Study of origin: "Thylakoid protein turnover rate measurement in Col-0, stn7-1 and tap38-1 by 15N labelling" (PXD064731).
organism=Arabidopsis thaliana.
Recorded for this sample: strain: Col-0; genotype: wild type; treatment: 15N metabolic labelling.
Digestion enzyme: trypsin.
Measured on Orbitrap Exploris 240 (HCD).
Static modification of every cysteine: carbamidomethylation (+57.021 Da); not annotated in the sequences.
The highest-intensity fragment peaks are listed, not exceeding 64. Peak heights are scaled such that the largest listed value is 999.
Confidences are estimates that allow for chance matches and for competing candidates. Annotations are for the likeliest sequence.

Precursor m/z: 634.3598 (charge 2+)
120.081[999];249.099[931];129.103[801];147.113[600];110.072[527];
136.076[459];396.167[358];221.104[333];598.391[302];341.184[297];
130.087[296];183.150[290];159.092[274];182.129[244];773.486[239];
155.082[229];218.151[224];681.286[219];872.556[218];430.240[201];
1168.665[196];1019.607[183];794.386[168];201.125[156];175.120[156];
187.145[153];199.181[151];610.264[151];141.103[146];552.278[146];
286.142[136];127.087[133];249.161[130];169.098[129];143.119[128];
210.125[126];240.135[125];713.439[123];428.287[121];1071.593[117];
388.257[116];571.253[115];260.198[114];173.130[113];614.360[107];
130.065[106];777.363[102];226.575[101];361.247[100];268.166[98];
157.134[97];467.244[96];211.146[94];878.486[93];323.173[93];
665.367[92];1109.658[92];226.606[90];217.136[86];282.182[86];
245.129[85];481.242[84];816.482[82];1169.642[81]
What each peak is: imm(F) 120.081, b2 249.099, y1-H2O 129.103, y1 147.113, imm(H) 110.072, b3 396.167, a2 221.104, y1-NH3 130.087, y7 773.486, y8 872.556, y9 1019.607, b7 794.386, b5 610.264, int. VDA 286.142, y2 260.198, b7-NH3 777.363, y3 361.247
Candidates:
  [Gln->pyro-Glu]-QHFVDALLTLK	confident
Theoretical neutral mass: 1266.6972 Da | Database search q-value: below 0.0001 | Measured neutral mass: 1266.705 Da